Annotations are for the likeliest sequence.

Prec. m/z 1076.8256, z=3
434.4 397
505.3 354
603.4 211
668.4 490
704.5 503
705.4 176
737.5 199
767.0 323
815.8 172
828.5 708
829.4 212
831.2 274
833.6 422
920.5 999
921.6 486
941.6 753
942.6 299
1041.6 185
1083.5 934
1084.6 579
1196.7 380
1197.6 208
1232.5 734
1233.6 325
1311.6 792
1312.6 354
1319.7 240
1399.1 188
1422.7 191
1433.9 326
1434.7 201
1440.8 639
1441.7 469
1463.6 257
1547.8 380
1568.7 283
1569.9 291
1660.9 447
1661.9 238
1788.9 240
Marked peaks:
603.4	y5
704.5	y6
833.6	y7
920.5	y8
1083.5	y9
1196.7	y10
1311.6	y11
1440.8	y12
1568.7	y13
434.4	b1
505.3	b2
668.4	b3
828.5	b4
941.6	b5
1319.7	b8
1433.9	b9
1547.8	b10
1660.9	b11
831.2	b11 2+
1788.9	b12
1422.7	y12-H2O
1041.6	a6
705.4	y6 iso1
829.4	b4 iso1
921.6	y8 iso1
942.6	b5 iso1
1084.6	y9 iso1
1197.6	y10 iso1
1312.6	y11 iso1
1434.7	b9 iso1
1441.7	y12 iso1
1661.9	b11 iso1
Top candidate: (itraq8)-EAYC(cam)LQYSNNLQEDIYSETSGHFR, probability 0.99
PTMs: an iTRAQ 8-plex tag on the N-terminus and carbamidomethylation on C4; Molecular formula: C133[13C]7H206N37[15N]O48S; Error: -6.9 ppm; Cleavages seen: 17 of 23; Neutral mass: 3227.455 Da; Order not shown by the fragments: Q6-S8, S20-R24

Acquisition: Organism(s): Rattus rattus. The sample: material: INS-1E insulinoma cells; strain: INS-1E. Protein digestion was performed with trypsin. Instrument: LTQ Orbitrap Velos, CID. Fragment m/z values are accurate only to about 0.5.